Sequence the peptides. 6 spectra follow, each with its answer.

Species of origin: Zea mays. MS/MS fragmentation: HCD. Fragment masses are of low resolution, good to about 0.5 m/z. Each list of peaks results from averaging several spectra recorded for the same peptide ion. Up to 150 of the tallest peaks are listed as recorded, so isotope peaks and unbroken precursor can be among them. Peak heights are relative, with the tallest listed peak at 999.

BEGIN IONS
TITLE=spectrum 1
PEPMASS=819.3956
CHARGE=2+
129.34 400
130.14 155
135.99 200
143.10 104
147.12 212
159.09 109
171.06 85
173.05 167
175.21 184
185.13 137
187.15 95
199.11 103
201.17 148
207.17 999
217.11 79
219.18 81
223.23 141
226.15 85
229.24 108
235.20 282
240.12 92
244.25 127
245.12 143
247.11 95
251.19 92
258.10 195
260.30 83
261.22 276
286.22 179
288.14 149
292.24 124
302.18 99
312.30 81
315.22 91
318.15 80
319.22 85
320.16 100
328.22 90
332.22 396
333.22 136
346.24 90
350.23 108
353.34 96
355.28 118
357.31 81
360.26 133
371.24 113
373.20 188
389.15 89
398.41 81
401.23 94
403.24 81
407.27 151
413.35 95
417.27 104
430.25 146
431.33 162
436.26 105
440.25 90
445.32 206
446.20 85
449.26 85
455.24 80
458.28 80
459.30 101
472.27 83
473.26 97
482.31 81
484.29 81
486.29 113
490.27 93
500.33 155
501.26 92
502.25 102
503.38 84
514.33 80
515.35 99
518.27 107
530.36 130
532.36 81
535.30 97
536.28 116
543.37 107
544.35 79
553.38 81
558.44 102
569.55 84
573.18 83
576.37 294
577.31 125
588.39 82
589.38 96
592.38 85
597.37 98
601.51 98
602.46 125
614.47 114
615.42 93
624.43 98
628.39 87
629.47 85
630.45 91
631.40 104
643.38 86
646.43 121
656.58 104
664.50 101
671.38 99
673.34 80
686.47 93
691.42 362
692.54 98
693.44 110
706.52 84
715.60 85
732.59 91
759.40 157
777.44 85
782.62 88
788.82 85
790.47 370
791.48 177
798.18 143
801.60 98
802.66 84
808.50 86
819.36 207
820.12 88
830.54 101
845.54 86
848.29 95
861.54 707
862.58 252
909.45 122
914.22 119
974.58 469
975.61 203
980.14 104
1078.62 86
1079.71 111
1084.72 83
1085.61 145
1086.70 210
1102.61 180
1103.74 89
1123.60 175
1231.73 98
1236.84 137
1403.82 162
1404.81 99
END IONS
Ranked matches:
1) SFGDEQLAVDMLANK - 99%
Modified residues: none
Bond coverage: 13 of 14
Peak annotations: y1 at 147.12; a2 at 207.17; b2-H2O at 217.11; b2 at 235.20; y2 at 261.22; b3 at 292.24; y3-NH3 at 315.22; y3 at 332.22; b4-H2O at 389.15; b4 at 407.27; y4 at 445.32; y4 isotope at 446.20; b5-H2O at 518.27; b5 at 536.28; y5 at 576.37; y5 isotope at 577.31; y6-H2O at 673.34; y6 at 691.42; y6 isotope at 692.54; b7-H2O at 759.40; b7 at 777.44; y7 at 790.47; y7 isotope at 791.48; y8 at 861.54; y8 isotope at 862.58; y9 at 974.58; y9 isotope at 975.61; y10-NH3 at 1085.61; y10 at 1102.61; y10 isotope at 1103.74; y11 at 1231.73; y13 at 1403.82; y13 isotope at 1404.81

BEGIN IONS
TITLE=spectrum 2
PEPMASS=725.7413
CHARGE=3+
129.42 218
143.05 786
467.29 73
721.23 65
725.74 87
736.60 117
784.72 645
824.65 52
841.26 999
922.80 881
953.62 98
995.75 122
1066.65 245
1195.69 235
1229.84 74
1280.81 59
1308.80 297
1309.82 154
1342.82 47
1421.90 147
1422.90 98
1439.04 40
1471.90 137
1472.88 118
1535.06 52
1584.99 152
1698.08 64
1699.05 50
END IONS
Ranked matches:
1) SMLYIETADRPGLLLEIIK - 90%
Modified residues: none
Bond coverage: 5 of 18
Peak annotations: a4 at 467.29; y14++ at 784.72; y7-NH3 at 824.65; y15++ at 841.26; y16++ at 922.80; y9 at 995.75; y13-NH3 at 1421.90; y13-NH3 isotope at 1422.90; y13 at 1439.04

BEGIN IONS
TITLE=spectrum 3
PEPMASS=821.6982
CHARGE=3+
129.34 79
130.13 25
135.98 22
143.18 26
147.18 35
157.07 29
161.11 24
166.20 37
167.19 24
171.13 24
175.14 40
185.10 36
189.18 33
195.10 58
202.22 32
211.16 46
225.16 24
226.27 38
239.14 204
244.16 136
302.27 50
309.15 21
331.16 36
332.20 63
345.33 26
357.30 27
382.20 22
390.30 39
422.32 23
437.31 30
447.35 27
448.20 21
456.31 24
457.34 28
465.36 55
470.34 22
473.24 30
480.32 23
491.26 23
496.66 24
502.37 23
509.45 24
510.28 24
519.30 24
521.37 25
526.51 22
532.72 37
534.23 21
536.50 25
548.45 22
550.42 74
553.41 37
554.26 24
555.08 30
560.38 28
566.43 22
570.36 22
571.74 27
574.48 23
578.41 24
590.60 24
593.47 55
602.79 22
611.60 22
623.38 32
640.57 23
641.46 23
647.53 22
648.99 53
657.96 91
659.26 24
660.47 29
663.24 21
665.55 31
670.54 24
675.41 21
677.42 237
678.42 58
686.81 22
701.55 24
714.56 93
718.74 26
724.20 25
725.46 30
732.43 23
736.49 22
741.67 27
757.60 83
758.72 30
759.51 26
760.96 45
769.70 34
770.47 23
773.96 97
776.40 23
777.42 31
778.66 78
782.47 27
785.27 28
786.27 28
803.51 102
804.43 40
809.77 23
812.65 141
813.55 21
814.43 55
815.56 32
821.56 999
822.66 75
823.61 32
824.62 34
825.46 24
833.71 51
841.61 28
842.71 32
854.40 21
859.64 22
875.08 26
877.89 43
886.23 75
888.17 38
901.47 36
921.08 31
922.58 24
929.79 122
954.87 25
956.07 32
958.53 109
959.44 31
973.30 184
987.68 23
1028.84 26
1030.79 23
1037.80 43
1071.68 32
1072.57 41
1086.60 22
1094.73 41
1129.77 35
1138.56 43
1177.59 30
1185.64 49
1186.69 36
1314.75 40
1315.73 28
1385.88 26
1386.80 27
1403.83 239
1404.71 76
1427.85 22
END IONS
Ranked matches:
1) TSSNESSSQQIENLGSHPASC[Carbamidomethyl]SR - 99%
Modified residues: carbamidomethylation on C21
Bond coverage: 18 of 22
Peak annotations: a2 at 161.11; y1 at 175.14; b2 at 189.18; y3 at 422.32; y11++ at 593.47; y12++ at 657.96; y6 at 677.42; y6 isotope at 678.42; y13++ at 714.56; y14++ at 778.66; y7 at 814.43; y7 isotope at 815.56; y15++ at 842.71; y16++ at 886.23; y8 at 901.47; y17++ at 929.79; y9 at 958.53; y9 isotope at 959.44; y18++ at 973.30; y19++ at 1037.80; y10 at 1071.68; y20++ at 1094.73; y11 at 1185.64; y11 isotope at 1186.69

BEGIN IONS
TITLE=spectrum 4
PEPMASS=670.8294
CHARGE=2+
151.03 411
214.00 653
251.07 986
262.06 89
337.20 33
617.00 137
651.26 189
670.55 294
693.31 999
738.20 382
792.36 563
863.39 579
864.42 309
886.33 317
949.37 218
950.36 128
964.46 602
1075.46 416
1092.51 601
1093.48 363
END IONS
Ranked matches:
1) TM[Oxidation]QTAVGVFGGEK - 90%
Modified residues: oxidation on M2
Bond coverage: 5 of 12
Peak annotations: y7 at 693.31; y8 at 792.36; y9 at 863.39; y9 isotope at 864.42; y10 at 964.46; y11-NH3 at 1075.46; y11 at 1092.51; y11 isotope at 1093.48

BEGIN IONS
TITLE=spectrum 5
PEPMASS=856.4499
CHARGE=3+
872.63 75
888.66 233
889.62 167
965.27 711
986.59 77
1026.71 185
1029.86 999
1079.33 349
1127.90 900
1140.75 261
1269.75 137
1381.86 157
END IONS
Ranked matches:
1) SLLPVESETDDLQDHIIILGFGR - 90%
Modified residues: none
Bond coverage: 7 of 22
Peak annotations: y8 at 888.66; y8 isotope at 889.62; y17++ at 965.27; y18++ at 1029.86; y19++ at 1079.33; y20++ at 1127.90; y10 at 1140.75; y12 at 1381.86

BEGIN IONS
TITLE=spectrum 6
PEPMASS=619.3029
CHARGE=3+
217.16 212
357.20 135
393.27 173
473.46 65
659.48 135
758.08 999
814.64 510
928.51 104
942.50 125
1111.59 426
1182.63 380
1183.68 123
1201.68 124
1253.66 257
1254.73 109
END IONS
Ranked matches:
1) VEITC[Carbamidomethyl]AAC[Carbamidomethyl]GGHLGHVFK - 90%
Modified residues: carbamidomethylation on C5 and carbamidomethylation on C8
Bond coverage: 6 of 16
Peak annotations: y3 at 393.27; y14++ at 758.08; y15++ at 814.64; y10 at 1111.59; y11 at 1182.63; y11 isotope at 1183.68; y12 at 1253.66; y12 isotope at 1254.73